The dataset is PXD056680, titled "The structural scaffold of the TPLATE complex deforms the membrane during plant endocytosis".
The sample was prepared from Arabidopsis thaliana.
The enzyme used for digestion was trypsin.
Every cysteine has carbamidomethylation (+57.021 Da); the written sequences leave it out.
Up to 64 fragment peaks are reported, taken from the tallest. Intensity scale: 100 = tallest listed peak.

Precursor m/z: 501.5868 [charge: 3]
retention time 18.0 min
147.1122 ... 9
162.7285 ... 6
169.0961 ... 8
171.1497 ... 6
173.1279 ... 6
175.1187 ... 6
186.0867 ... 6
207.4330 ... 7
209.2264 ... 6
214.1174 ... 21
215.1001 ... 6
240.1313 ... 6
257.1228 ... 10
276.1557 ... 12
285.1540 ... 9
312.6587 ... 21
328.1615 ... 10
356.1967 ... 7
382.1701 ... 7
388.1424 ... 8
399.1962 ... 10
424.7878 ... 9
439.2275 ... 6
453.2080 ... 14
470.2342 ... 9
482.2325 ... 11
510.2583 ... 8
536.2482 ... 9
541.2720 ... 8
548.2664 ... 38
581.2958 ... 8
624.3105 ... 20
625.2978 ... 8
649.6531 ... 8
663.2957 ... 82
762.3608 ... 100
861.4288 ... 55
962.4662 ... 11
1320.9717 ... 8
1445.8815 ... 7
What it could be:
- AAAAANATVVDSNAEK (99%)
PTMs: none | Molecular formula: C61H103N19O25 | Mass error: +0.9 ppm | Intensity explained: 73% | Bonds covered: 11 of 15 | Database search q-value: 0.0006 | Measured neutral mass: 1501.739 Da | Cleavage: one end was not made by the enzyme | Order not shown by the fragments: S12-A14
Ions assigned: 762.36 y7, 663.30 y6, 861.43 y8, 548.27 y5, 214.12 b3, 624.31 b8-H2O, 453.21 b6-NH3, 276.16 y2, 962.47 y9, 257.12 int AAN, 328.16 int AAAN, 470.23 b6, 147.11 y1, 285.15 b4, 388.14 int DSNA, 541.27 b7, 625.30 b8-NH3, 356.20 b5, 215.10 int VD, 186.09 int AN